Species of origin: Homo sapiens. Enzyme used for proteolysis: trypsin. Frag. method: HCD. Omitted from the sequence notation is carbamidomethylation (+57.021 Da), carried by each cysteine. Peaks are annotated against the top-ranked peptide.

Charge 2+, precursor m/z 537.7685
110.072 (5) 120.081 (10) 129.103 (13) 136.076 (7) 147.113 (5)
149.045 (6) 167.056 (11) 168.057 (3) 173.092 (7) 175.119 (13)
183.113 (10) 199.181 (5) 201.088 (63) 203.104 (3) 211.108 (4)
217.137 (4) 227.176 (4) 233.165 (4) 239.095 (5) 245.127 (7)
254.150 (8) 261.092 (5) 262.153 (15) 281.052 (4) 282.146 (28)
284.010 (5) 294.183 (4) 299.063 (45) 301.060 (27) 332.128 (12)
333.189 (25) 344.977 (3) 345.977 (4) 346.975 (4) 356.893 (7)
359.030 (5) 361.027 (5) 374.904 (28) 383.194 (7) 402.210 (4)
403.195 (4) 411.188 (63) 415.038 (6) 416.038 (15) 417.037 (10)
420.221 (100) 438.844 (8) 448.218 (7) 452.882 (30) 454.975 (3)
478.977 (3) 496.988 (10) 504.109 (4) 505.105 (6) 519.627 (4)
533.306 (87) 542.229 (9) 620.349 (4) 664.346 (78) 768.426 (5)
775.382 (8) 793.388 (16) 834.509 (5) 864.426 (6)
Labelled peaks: 173.092: internal AE-28, 175.119: y1, 183.113: a2, 201.088: internal AE, 211.108: b2, 245.127: y2-17, 254.150: a3, 261.092: internal EM, 262.153: y2, 282.146: b3, 332.128: internal AEM, 333.189: y3, 383.194: a4, 402.210: y4-18, 403.195: y4-17, 411.188: b4, 420.221: y4, 533.306: y5, 542.229: b5, 664.346: y6, 775.382: y7-18, 793.388: y7, 864.426: y8
Sequence: [Gln->pyro-Glu]-QVAEMLSASR
Probability correct: 99%
Calculated monoisotopic mass: 1073.5175 Da; Error: +4.6 ppm; Intensity explained: 63%; Bonds covered: 8 of 9; Source protein: E3 SUMO-protein ligase ZBED1 (ZBED1, O96006); Location: 406-415; Taxon: Homo sapiens; Neutral mass: 1073.522 Da